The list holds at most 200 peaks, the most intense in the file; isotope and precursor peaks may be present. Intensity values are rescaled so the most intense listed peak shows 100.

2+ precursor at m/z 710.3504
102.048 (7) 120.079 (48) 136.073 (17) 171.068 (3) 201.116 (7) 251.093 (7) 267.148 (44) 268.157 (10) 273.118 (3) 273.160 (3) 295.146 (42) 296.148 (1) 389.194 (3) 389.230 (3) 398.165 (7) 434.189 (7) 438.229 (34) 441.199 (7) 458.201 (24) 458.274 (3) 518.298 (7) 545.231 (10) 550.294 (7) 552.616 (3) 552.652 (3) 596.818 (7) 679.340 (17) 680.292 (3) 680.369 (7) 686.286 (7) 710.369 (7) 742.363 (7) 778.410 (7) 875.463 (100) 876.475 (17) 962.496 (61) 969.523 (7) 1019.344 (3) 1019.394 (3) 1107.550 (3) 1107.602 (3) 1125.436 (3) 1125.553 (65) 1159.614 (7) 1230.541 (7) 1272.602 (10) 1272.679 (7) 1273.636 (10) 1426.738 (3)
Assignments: 120.079 = Imm-F; 136.073 = Imm-Y; 267.148 = a(2); 295.146 = b(2); 296.148 = b(2) isotope; 438.229 = y(7)^2; 441.199 = internal-PVED; 458.201 = b(3); 545.231 = b(4); 550.294 = y(4); 679.340 = y(5); 778.410 = y(6); 875.463 = y(7); 962.496 = y(8); 1107.550 = y(9)-H2O; 1125.553 = y(9); 1272.602 = y(10)
Top hit: FFYSPVEDIFR
ID confidence: 0.99
Modifications: none; Matched intensity: 73%; Cleavages seen: 7 of 10; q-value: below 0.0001; Precursor neutral mass: 1418.686 Da; Residues the ladder does not order: D8-R11

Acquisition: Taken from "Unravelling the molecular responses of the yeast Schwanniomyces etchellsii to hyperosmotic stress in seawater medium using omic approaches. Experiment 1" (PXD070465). Recorded for this sample: organism: Schwanniomyces etchellsii; strain: CECT 11406; material: yeast cells. Protein cleavage by trypsin. The mass spectrometer used for acquisition was TripleTOF 6600+.